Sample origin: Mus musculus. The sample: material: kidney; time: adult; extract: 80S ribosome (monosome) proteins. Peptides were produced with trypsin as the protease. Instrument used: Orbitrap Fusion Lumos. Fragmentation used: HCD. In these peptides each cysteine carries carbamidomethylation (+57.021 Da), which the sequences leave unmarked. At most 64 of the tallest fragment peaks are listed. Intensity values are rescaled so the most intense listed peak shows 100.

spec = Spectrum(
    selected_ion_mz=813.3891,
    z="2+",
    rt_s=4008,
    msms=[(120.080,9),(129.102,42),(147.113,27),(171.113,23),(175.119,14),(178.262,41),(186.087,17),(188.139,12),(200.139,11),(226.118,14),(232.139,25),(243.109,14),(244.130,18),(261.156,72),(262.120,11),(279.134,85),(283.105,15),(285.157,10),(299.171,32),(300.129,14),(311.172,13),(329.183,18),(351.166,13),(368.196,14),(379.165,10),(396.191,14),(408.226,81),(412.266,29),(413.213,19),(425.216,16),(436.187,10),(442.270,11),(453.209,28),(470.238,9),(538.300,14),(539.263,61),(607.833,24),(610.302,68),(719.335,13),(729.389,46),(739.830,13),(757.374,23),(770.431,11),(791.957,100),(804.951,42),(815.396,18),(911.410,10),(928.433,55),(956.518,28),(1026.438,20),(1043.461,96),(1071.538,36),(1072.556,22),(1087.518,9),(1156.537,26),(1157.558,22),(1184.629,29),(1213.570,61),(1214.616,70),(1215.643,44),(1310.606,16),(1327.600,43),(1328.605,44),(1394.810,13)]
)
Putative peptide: LGQNGLDNGFAMFNK - 0.99
PTMs: none | Molecular formula: C71H108N20O22S | Calculated mass: 1624.7668 Da | Precursor mass error: -1.9 ppm | Share of listed intensity explained: 52% | Backbone bonds with an ion: 12 of 14 | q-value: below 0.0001 | Protein match: Peroxisomal acyl-coenzyme A oxidase 3 (Acox3, Q9EPL9) | Position in protein: 251-265 | Neutral mass: 1624.764 Da
Identified fragments:
ion	m/z
Imm-F	120.08
y1-H2O	129.10
y1	147.11
b2	171.11
int GQ	186.09
int QN	243.11
y2-NH3	244.13
y2	261.16
int FN	262.12
int NGL	285.16
b3	299.17
int GQN	300.13
b4-NH3	396.19
y3	408.23
b4	413.21
b5-NH3	453.21
b5	470.24
y4	539.26
y5	610.30
y13-H2O 2+	719.34
y6	757.37
y8-NH3	911.41
y8	928.43
y9-NH3	1026.44
y9	1043.46
b11	1087.52
y10	1156.54
y11	1213.57
y12	1327.60
y12 isotope	1328.61
Another precursor seems to contribute: LTNILDGGIPNTELR, charge 2, m/z 813.45; its peaks: y1 175.12, b3 329.18, y6 729.39, y9 956.52, y10 1071.54, y11 1184.63